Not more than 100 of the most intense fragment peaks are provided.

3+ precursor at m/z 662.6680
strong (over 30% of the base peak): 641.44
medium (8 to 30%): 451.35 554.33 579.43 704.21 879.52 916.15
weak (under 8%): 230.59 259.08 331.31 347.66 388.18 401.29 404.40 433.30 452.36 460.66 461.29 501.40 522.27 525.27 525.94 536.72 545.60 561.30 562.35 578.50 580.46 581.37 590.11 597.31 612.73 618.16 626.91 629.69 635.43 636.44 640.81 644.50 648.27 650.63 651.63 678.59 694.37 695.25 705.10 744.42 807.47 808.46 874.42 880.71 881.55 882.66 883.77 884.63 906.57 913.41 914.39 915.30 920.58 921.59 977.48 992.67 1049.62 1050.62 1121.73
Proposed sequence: (tmtpro)-ALFAGDIEEM(ox)EERR, probable, 90%
PTMs: a TMTpro tag on the N-terminus and oxidation on M10 | Formula: C78[13C]7H137N21[15N]2O29S | Bonds covered: 4 of 13 | Taxon: Homo sapiens | Precursor neutral mass: 1984.982 Da | Order not shown by the fragments: A1-F3, A4-D6, I7-E12
Assignments: 331.31 y2 | 554.33 y8²⁺ | 451.35 y11³⁺ | 879.52 b6 | 906.57 b13²⁺ | 461.29 a2 | 880.71 b6 iso1

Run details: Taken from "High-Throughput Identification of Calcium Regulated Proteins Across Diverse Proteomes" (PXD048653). The sample was sourced from Homo sapiens. Sample conditions: strain: HEK293T; material: cell lysate, soluble fraction after heating; treatment: thermal gradient 42-62 °C (PISA); fraction: 2. Proteolysis was carried out with trypsin. Recorded with CID fragmentation (instrument: Orbitrap Eclipse). Fragment masses are of low resolution, good to about 0.5 m/z.